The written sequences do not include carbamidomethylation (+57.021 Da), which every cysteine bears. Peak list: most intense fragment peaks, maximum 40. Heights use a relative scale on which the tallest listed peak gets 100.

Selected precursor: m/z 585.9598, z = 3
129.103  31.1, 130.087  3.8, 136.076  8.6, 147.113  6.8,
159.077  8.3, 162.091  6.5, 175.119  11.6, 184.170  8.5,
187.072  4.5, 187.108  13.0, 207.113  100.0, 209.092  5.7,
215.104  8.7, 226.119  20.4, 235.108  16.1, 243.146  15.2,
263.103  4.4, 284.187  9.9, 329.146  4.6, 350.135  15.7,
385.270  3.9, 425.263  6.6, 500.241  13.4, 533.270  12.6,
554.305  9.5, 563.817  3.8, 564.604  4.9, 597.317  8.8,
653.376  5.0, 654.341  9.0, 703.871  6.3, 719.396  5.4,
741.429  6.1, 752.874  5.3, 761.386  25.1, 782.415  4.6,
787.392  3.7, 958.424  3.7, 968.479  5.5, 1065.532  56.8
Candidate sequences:
#1 SFDVNKPGEEVEHLR	99%
Molecular formula: C76H118N22O26 | Theoretical neutral mass: 1754.8588 Da | Precursor error: -0.7 ppm | Share of listed intensity explained: 71% | Protein match: protein-synthesizing GTPase (EIF2S3, D8LMY1) | Residues: 237-251 | Protein's organism: Ectocarpus siliculosus | Neutral mass: 1754.858 Da | Order taken from the database: S1-F2, G8-E9, H13-L14
Peak identities: 159.077: int. GE-CO | 175.119: y1 | 187.072: int. GE | 187.108: int. DV-CO | 207.113: a2 | 215.104: int. DV | 235.108: b2 | 243.146: int. NK | 263.103: int. FD | 329.146: int. DVN | 350.135: b3 | 425.263: y3 | 533.270: y9++ | 554.305: y4 | 597.317: y10++ | 653.376: y5 | 654.341: y11++ | 703.871: y12++ | 752.874: y13-NH3++ | 761.386: y13++ | 782.415: y6 | 968.479: y8 | 1065.532: y9

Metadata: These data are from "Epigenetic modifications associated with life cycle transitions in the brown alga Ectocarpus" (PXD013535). The sample was sourced from Ectocarpus siliculosus. Sample details: strain: Ec32; material: histones from isolated nuclei; extract: acid-extracted histones, SDS-PAGE gel band, protease digest. Digestion of the proteins employed trypsin. Instrument: Q Exactive HF-X; fragmentation: HCD.